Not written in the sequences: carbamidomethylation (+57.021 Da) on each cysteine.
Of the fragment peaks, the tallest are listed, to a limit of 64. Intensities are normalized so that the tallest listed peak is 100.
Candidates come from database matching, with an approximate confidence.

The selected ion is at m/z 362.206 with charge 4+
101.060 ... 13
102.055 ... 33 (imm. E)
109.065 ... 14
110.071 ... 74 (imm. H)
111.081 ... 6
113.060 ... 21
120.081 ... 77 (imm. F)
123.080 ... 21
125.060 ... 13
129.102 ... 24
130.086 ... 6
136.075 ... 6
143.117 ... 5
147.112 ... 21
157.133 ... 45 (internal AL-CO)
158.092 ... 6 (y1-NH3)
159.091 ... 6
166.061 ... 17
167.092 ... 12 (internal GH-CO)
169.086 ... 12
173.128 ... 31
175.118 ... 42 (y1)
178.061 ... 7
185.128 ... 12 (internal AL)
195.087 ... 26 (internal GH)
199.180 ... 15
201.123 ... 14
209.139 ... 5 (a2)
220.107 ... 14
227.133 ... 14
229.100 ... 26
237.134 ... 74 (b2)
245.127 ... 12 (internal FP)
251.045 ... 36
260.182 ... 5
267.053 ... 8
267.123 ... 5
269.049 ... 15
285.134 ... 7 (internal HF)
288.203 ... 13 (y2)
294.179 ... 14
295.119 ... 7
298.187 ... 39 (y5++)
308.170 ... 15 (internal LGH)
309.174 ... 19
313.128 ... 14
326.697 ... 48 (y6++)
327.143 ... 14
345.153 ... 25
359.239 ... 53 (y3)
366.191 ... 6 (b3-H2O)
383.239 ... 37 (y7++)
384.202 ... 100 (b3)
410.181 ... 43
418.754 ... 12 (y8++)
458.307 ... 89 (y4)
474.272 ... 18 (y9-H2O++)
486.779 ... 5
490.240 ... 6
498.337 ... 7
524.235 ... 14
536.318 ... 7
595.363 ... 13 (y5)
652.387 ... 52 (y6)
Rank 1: VHFPEALGHVALR
Certainty: 0.99
Competing matches: nothing close
Modifications: none | Elemental formula: C67H104N20O16 | Monoisotopic mass: 1444.7939 Da | Matched intensity: 63% | Source protein: Membrane-associated phosphatidylinositol transfer protein 1 (Pitpnm1, O35954) | Precursor neutral mass: 1444.795 Da | Order not shown by the fragments: V1-H2, P4-E5

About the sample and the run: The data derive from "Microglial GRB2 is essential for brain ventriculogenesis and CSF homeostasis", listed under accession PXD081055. Sample source (organism): Mus musculus. Whole brain lysed in RIPA, reduced, alkylated, chloroform/methanol precipitated, LysC/trypsin digested, C18 desalted; nanoLC (nanoACQUITY C18, 180 min gradient) on Q Exactive Plus, data-dependent top-20 HCD, label-free quantification. Conditions of this sample: material: whole brain; genotype: wild type (Grb2 fl/fl control). Proteins were digested with trypsin. Acquired on Q Exactive Plus with HCD.